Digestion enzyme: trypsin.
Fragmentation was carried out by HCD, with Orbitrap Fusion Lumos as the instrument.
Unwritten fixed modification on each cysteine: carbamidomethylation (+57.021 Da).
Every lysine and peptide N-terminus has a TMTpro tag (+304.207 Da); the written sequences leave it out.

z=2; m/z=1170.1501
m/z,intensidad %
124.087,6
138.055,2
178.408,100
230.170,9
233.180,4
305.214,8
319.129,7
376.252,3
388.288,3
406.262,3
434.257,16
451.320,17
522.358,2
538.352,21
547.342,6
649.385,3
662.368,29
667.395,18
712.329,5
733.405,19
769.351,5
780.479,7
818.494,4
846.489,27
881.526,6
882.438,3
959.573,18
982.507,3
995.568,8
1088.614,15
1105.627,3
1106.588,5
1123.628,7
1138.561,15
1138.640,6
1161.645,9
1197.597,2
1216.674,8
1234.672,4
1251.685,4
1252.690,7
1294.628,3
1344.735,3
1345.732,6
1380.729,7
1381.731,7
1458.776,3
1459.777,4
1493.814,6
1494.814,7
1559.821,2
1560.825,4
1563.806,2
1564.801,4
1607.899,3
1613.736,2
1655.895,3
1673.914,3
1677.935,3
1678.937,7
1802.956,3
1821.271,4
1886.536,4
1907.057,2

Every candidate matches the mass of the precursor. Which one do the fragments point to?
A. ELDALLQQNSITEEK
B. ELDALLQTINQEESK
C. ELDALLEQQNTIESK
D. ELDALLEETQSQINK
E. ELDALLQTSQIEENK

Select C (ELDALLEQQNTIESK).

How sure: 0.99
Annotation:
- 305.214: tag ion
- 406.262: a1
- 434.257: b1
- 451.320: y1
- 538.352: y2
- 547.342: b2
- 649.385: y3-H2O
- 662.368: b3
- 667.395: y3
- 733.405: b4
- 780.479: y4
- 818.494: a5
- 846.489: b5
- 881.526: y5
- 959.573: b6
- 995.568: y6
- 1088.614: b7
- 1105.627: y7-H2O
- 1123.628: y7
- 1161.645: p-NH3^2
- 1216.674: b8
- 1251.685: y8
- 1344.735: b9
- 1345.732: b9 M+1
- 1380.729: y9
- 1381.731: y9 M+1
- 1458.776: b10
- 1459.777: b10 M+1
- 1493.814: y10
- 1494.814: y10 M+1
- 1559.821: b11
- 1560.825: b11 M+1
- 1655.895: b12-NH3
- 1677.935: y12